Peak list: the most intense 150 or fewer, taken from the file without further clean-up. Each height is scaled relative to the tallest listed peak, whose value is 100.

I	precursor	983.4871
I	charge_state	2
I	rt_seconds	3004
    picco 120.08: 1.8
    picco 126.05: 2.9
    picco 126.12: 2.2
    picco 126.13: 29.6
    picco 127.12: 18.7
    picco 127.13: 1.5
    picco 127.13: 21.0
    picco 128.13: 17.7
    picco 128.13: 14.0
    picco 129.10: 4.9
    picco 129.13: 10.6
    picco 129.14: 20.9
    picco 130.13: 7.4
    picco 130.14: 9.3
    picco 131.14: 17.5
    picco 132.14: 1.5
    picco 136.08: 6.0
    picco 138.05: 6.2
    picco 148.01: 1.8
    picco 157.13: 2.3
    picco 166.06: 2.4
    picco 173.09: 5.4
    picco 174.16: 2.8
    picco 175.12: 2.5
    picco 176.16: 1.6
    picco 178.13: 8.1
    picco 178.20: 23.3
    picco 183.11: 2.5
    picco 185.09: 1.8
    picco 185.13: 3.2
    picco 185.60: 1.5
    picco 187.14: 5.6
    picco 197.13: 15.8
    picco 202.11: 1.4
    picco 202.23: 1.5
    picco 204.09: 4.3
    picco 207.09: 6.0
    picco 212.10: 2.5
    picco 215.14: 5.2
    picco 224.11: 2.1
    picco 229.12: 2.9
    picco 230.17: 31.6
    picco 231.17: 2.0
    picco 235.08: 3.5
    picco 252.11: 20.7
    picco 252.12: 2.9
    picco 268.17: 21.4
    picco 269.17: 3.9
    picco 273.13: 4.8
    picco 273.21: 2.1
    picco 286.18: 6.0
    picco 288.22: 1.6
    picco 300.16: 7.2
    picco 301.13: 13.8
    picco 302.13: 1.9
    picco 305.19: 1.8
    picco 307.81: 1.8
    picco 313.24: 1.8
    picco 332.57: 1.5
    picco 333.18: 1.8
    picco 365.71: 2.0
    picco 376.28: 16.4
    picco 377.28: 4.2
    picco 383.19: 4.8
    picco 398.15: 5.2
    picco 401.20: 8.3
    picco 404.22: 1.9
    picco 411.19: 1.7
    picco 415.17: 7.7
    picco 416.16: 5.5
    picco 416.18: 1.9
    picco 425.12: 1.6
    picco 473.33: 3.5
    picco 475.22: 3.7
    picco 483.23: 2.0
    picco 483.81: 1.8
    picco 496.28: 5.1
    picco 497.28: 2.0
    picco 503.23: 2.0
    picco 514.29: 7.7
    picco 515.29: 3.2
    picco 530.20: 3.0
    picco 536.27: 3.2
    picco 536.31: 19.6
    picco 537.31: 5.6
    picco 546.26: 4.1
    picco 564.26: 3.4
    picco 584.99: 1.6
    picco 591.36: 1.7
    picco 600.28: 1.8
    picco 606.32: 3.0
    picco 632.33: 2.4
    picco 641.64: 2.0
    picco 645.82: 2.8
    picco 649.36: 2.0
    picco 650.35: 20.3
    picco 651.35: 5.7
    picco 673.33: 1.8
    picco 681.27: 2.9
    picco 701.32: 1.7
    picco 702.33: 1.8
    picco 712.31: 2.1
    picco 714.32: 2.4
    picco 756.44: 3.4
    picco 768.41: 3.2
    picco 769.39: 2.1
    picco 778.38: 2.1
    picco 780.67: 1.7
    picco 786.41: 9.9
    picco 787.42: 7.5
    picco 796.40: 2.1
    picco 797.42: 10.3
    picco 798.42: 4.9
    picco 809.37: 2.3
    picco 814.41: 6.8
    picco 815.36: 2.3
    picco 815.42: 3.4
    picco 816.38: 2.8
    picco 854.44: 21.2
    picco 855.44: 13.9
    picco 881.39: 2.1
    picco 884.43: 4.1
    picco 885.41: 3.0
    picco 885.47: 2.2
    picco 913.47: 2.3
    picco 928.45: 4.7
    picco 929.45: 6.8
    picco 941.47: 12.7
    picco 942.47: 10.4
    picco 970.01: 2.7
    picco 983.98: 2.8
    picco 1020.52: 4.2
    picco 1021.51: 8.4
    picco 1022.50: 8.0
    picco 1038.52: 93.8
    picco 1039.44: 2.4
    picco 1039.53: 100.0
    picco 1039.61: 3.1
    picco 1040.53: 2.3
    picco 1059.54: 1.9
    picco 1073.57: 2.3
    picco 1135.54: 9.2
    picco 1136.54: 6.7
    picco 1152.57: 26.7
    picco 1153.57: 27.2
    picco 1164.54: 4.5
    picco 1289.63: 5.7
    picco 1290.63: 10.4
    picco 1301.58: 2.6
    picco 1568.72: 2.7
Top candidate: LTALDYHNPSGFNC[Carbamidomethyl]K[TMT6plex]
Estimated confidence: probable, 95%
Runners-up: none found
Formula: C84[13C]4H133N22[15N]O26S
Precursor mass error: -1.1 ppm
Share of listed intensity explained: 77%
Cleavages seen: 12 of 14
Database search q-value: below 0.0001
Precursor neutral mass: 1964.960 Da
Stretches of unproven order: L1-T2, L4-D5
Assigned peaks: y1 376.28, y2 536.31, y3 650.35, y4 797.42, y5 854.44, y6 941.47, y7 1038.52, y8 1152.57, y9 1289.63, b2 215.14, b3 286.18, b5 514.29, b7 814.41, b8 928.45, y7-H2O 1020.52, y8-NH3 1135.54, b2-H2O 197.13, b3-H2O 268.17, b5-H2O 496.28, b7-H2O 796.40, a2 187.14, a7 786.41, internal-AL-CO 157.13, internal-TA 173.09, internal-PS 185.09, internal-AL 185.13, internal-NP 212.10, internal-HN-CO 224.11, internal-LD 229.12, internal-HN 252.11, internal-YH-CO 273.13, internal-ALD 300.16, internal-YH 301.13, internal-TALD 401.20, internal-YHN 415.17, internal-DYH 416.16, internal-PSGFN 503.23, internal-DYHN 530.20, imm F 120.08, imm Y 136.08, cleaved tag 230.17, reporter ion 126.12, reporter ion 126.13, reporter ion 127.12, reporter ion 127.13, reporter ion 127.13, reporter ion 128.13, reporter ion 128.13, reporter ion 129.13, reporter ion 129.14, reporter ion 130.13, reporter ion 130.14, reporter ion 131.14, reporter ion M+1 132.14, cleaved tag M+1 231.17, b3-H2O M+1 269.17, internal-YH M+1 302.13, y1 M+1 377.28, internal-YHN M+1 416.18, b5-H2O M+1 497.28, b5 M+1 515.29, y2 M+1 537.31, y3 M+1 651.35, a7 M+1 787.42, y4 M+1 798.42, b7 M+1 815.42, y5 M+1 855.44, y6 M+1 942.47, y7 M+1 1039.53, y7 M+2 1040.53, y8-NH3 M+1 1136.54, y8 M+1 1153.57

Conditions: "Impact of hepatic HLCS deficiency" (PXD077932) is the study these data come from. Taxonomy: Mus musculus. Enzymatic digestion was performed using trypsin. Precursors were fragmented using HCD; instrument: Orbitrap Fusion Lumos.